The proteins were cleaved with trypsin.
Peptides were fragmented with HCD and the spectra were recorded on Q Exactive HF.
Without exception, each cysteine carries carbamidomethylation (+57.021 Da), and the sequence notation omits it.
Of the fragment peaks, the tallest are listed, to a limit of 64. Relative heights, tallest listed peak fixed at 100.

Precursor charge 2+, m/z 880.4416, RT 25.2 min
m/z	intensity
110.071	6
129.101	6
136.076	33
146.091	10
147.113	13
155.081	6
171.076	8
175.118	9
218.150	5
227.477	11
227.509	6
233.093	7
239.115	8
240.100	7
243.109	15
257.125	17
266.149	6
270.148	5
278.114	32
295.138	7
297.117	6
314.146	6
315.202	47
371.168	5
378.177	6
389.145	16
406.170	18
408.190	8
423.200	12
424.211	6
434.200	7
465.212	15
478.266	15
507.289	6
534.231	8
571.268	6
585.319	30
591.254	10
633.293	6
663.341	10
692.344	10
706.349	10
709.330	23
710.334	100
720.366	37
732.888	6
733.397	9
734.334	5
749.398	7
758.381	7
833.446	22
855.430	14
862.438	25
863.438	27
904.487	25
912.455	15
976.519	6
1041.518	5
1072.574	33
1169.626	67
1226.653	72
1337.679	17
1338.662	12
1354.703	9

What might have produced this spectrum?
#1 YNQQGPPAALGGQYPAK | confident, 99%

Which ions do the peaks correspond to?
147.113 y1 +K; 218.150 y2 +A; 315.202 y3 +P; 478.266 y4 +Y; 663.341 y6 +GQ; 720.366 y7 +G; 833.446 y8 +L; 904.487 y9 +A; 1072.574 y11 +PA; 1169.626 y12 +P; 585.319 y12²⁺; 1226.653 y13 +G; 1354.703 y14 +Q; 278.114 b2 +YN; 406.170 b3 +Q; 534.231 b4 +Q; 591.254 b5 +G; 129.101 y1-H2O; 1337.679 y14-NH3; 389.145 b3-NH3; 378.177 a3; 155.081 int. GP; 243.109 int. NQ; 257.125 int. QQ; 266.149 int. PPA; 314.146 int. QQG; 371.168 int. NQQ; 507.289 int. PPAALG; 136.076 imm Y

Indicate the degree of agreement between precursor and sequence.
Calculated m/z 880.4417 implies an error of -0.2 ppm.